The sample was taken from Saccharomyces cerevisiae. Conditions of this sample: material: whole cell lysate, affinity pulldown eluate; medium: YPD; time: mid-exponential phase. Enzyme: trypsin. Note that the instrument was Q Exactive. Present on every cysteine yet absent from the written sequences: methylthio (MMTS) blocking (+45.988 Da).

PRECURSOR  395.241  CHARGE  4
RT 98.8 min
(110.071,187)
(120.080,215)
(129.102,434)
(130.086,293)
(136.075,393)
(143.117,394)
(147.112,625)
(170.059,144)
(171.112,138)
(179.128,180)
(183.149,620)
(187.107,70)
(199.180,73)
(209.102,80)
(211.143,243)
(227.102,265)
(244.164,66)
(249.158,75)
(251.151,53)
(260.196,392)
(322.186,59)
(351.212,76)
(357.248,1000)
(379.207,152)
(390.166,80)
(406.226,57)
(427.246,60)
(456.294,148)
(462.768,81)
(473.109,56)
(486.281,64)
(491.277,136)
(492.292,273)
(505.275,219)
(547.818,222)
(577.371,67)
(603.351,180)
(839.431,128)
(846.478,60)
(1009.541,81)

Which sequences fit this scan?
1. GIAHIKPEYIVPLK (99%)

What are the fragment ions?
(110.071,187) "imm H"
(120.080,215) "?"
(129.102,434) "y1-H2O"
(130.086,293) "y1-NH3"
(136.075,393) "imm Y"
(143.117,394) "a2"
(147.112,625) "y1"
(170.059,144) "?"
(171.112,138) "b2"
(179.128,180) "y3++"
(183.149,620) "internal PL-CO"
(187.107,70) "?"
(199.180,73) "?"
(209.102,80) "internal AH"
(211.143,243) "internal PL"
(227.102,265) "internal PE"
(244.164,66) "?"
(249.158,75) "?"
(251.151,53) "internal HI"
(260.196,392) "y2"
(322.186,59) "internal IAH"
(351.212,76) "a4"
(357.248,1000) "y3"
(379.207,152) "b4"
(390.166,80) "internal PEY"
(406.226,57) "?"
(427.246,60) "?"
(456.294,148) "?"
(462.768,81) "?"
(473.109,56) "?"
(486.281,64) "?"
(491.277,136) "?"
(492.292,273) "b5"
(505.275,219) "b9++"
(547.818,222) "?"
(577.371,67) "?"
(603.351,180) "?"
(839.431,128) "?"
(846.478,60) "b8"
(1009.541,81) "b9"